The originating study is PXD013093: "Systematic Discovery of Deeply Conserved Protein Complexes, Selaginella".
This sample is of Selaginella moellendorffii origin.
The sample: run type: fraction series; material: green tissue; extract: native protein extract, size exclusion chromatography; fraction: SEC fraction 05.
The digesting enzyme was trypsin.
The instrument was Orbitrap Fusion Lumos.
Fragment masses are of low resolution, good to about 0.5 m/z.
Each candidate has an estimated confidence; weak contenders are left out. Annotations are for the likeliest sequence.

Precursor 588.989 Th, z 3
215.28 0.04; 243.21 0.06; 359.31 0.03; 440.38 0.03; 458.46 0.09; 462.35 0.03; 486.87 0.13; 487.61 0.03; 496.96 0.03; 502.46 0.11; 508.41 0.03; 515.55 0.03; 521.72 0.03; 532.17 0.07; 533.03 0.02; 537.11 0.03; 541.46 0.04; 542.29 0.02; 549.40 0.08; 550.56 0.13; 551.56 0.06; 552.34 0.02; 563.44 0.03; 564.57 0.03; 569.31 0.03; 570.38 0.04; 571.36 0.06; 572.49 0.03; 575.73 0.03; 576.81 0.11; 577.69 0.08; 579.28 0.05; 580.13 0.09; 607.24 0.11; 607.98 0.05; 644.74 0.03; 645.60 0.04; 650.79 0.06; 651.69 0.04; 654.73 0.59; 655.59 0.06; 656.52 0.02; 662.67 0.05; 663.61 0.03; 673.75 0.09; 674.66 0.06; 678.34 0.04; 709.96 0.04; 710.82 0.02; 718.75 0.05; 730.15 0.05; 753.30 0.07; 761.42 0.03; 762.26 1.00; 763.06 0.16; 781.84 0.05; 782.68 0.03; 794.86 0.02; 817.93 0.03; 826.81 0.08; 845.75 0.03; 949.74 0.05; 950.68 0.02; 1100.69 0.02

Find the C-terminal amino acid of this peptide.
Lysine, written K.

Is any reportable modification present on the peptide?
None to report.

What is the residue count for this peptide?
15 residues long.

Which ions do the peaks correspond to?
359.31 -> y3; 571.36 -> y5; 541.46 -> y9++; 718.75 -> y12++; 762.26 -> y13++; 826.81 -> y14++; 243.21 -> b2; 215.28 -> a2; 458.46 -> y4 or b4; 654.73 -> y11++ or b11++; 572.49 -> y5 13C

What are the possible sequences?
#1 LESQPELFIHIVPDK (prob. 99%)

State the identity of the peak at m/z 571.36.
The peak at m/z 571.36 is assigned to y5, which represents the last 5 residues (IVPDK), charge 1+.